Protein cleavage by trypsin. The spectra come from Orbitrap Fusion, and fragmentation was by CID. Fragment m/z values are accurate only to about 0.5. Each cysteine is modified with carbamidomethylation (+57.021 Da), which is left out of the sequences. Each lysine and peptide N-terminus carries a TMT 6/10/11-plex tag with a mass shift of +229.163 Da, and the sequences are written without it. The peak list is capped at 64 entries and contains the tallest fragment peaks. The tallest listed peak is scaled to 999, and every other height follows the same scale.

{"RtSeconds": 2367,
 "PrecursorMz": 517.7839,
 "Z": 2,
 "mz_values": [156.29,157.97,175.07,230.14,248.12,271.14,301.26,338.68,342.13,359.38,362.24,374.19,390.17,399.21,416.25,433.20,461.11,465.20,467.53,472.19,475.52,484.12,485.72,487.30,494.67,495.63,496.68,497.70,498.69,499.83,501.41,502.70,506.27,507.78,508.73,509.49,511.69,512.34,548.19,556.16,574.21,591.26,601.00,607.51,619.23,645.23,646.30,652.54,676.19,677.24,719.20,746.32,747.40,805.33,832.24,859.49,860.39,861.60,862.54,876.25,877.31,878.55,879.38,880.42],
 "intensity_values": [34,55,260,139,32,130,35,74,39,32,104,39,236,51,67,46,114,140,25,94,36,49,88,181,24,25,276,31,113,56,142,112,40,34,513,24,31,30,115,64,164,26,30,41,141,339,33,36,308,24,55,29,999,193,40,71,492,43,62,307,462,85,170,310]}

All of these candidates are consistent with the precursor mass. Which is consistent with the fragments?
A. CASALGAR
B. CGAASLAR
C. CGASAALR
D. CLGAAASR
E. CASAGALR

Choose E, CASAGALR. b and y ions that find a matching peak: 10 for A, 6 for B, 7 for C, 5 for D and 13 for E.

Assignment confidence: very strong
Ions assigned: 157.97 -> y1-NH3, 175.07 -> y1, 271.14 -> y2-NH3, 342.13 -> y3-NH3, 362.24 -> a1, 390.17 -> b1, 399.21 -> y4-NH3, 416.25 -> y4, 433.20 -> a2, 461.11 -> b2, 487.30 -> y5, 508.73 -> precursor-H2O++, 548.19 -> b3, 556.16 -> y6-H2O, 574.21 -> y6, 591.26 -> a4, 619.23 -> b4, 645.23 -> y7, 646.30 -> y7 M+1, 676.19 -> b5, 677.24 -> b5 M+1, 747.40 -> b6, 860.39 -> b7